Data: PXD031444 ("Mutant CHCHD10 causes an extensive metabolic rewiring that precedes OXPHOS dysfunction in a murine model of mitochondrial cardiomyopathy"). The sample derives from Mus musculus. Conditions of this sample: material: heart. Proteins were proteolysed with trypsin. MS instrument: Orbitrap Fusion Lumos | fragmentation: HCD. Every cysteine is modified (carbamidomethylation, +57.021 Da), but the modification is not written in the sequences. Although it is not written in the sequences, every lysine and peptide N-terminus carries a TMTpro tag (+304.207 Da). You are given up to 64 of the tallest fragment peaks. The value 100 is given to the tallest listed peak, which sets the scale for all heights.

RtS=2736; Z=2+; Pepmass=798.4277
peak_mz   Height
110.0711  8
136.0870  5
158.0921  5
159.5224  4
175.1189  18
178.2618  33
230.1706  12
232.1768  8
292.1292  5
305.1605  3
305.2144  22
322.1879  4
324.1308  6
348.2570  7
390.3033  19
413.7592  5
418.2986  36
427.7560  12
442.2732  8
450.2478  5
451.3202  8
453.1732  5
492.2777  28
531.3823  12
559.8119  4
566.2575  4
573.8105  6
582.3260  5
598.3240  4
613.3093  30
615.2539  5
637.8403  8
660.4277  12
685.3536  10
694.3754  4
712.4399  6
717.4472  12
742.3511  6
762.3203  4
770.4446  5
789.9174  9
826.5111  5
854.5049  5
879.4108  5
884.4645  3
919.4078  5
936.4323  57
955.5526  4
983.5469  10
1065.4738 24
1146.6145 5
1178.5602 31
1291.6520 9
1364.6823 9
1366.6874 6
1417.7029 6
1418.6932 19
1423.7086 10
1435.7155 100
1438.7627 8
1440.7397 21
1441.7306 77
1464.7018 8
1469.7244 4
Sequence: LIEGHEYQFR
Confidence: near certain, 99%
PTMs: only the fixed ones
Formula: C67[13C]7H111N17[15N]2O20
Matched intensity: 50%
Cleavages seen: 9 of 9
From protein: Titin (Ttn, A2ASS6)
Protein positions: 21241-21250
Residues whose order the peaks leave open: none
Peak labels: y1 175.1189, y2 322.1879, y3 450.2478, y4 613.3093, y5 742.3511, y6 879.4108, y7 936.4323, y8 1065.4738, y9 1178.5602, b1 418.2986, b2 531.3823, b3 660.4277, b4 717.4472, b5 854.5049, b5++ 427.7560, b6 983.5469, b6++ 492.2777, b7 1146.6145, b7++ 573.8105, b8++ 637.8403, y1-NH3 158.0921, y2-NH3 305.1605, y7-NH3 919.4078, a1 390.3033, a5 826.5111, a6 955.5526, prec-NH3++ 789.9174, int YQ 292.1292, int EGH 324.1308, int EGHE 453.1732, Imm-H 110.0711, intact tag 305.2144